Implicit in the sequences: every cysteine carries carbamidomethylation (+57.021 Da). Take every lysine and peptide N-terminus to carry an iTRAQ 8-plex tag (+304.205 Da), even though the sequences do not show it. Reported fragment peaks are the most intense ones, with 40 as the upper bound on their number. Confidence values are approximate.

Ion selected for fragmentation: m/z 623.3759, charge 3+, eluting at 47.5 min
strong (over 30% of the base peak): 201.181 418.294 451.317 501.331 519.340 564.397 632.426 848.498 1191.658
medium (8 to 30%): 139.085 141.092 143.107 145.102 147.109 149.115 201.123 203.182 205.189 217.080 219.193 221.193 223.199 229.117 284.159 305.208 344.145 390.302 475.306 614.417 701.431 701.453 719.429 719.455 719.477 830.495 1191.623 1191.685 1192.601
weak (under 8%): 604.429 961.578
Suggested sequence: LTLSELDDIIK, 99%
Modified residues: only the fixed ones | Precursor mass error: -3.7 ppm | Share of listed intensity explained: 67% | Backbone bonds with an ion: 9 of 10 | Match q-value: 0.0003 | From protein: Laminin subunit alpha 4 (LAMA4, A0ABI7VX17) | Residues: 628-638 | Protein's organism: Felis catus | Observed mass: 1867.106 Da | Residues the ladder does not order: none
What each peak is:
| m/z | ion |
|---|---|
| 201.123 | int. LS |
| 217.080 | int. SE |
| 229.117 | int. LD |
| 305.208 | tag ion |
| 344.145 | int. LDD |
| 390.302 | a1 |
| 418.294 | b1 |
| 451.317 | y1 |
| 501.331 | b2-H2O |
| 519.340 | b2 |
| 564.397 | y2 |
| 604.429 | a3 |
| 614.417 | b3-H2O |
| 632.426 | b3 |
| 701.453 | b4-H2O |
| 719.455 | b4 |
| 830.495 | b5-H2O |
| 848.498 | b5 |
| 961.578 | b6 |
| 1191.623 | b8 |

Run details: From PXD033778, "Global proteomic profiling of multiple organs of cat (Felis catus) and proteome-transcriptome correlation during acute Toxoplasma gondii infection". The sample is from Felis catus. Experimental condition: time: 7 days post-infection. Peptides were produced with trypsin as the protease. Mass spectrometer: TripleTOF 5600.